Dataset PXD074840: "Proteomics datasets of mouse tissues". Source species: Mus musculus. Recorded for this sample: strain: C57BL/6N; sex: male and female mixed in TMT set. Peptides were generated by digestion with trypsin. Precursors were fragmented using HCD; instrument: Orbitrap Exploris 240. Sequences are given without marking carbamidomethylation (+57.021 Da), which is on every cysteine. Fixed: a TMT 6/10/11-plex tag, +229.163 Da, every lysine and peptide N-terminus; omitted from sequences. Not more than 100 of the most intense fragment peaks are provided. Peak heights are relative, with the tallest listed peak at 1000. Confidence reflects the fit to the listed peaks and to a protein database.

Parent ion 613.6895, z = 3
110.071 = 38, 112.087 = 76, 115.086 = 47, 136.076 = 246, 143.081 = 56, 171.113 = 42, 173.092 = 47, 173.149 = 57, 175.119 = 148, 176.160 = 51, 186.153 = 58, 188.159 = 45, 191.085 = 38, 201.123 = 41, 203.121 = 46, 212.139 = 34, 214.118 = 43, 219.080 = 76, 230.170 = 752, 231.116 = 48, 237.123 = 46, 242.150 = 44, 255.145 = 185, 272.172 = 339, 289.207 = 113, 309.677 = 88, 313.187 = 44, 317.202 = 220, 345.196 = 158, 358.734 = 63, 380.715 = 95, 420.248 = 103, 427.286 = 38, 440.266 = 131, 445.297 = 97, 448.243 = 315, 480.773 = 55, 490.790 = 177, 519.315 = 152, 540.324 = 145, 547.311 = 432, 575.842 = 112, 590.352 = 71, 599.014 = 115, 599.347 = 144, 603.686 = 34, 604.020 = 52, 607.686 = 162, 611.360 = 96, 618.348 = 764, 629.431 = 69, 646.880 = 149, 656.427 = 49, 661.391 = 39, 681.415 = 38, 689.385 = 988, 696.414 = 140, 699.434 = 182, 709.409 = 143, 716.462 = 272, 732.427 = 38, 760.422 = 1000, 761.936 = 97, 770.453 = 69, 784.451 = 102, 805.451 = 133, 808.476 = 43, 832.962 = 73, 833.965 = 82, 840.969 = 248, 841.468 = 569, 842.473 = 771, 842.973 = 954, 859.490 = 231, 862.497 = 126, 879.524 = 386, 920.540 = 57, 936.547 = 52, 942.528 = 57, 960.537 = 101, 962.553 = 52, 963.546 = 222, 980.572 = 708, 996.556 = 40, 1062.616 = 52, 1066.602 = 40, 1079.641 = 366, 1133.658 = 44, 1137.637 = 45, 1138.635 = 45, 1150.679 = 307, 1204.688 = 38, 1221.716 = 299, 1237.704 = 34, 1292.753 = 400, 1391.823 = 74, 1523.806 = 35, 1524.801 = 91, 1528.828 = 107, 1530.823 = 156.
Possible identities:
1. SMVAAAVTYSKPR | 99%
Modifications: only the fixed ones
Theoretical neutral mass: 1838.0490 Da
Error: -1.3 ppm
Explained intensity: 71%
Neutral mass: 1838.047 Da
Order not fixed by the main ion series: none
Interpreted peaks:
- 175.12: y1
- 272.17: y2
- 629.43: y3
- 716.46: y4
- 358.73: y4++
- 879.52: y5
- 440.27: y5++
- 980.57: y6
- 490.79: y6++
- 1079.64: y7
- 540.32: y7++
- 1150.68: y8
- 575.84: y8++
- 1221.72: y9
- 611.36: y9++
- 1292.75: y10
- 646.88: y10++
- 1391.82: y11
- 696.41: y11++
- 761.94: y12++
- 317.20: b1
- 448.24: b2
- 547.31: b3
- 618.35: b4
- 689.39: b5
- 760.42: b6
- 859.49: b7
- 960.54: b8
- 784.45: b11++
- 255.15: y2-NH3
- 699.43: y4-NH3
- 862.50: y5-NH3
- 962.55: y6-H2O
- 963.55: y6-NH3
- 1062.62: y7-NH3
- 1133.66: y8-NH3
- 1204.69: y9-NH3
- 942.53: b8-H2O
- 289.21: a1
- 420.25: a2
- 519.32: a3
- 590.35: a4
- 661.39: a5
- 732.43: a6
- 607.69: precursor-H2O+++
- 115.09: internal AA-CO
- 143.08: internal AA
- 171.11: internal VA
- 201.12: internal VT
- 203.12: internal MV-CO
- 214.12: internal AAA
- 231.12: internal MV
- 242.15: internal VAA
- 313.19: internal VAAA
- 427.29: internal SK-H2O
- 445.30: internal SK
- 709.41: internal TYSK
- 112.09: imm. R-NH3
- 136.08: imm. Y
- 230.17: cleaved tag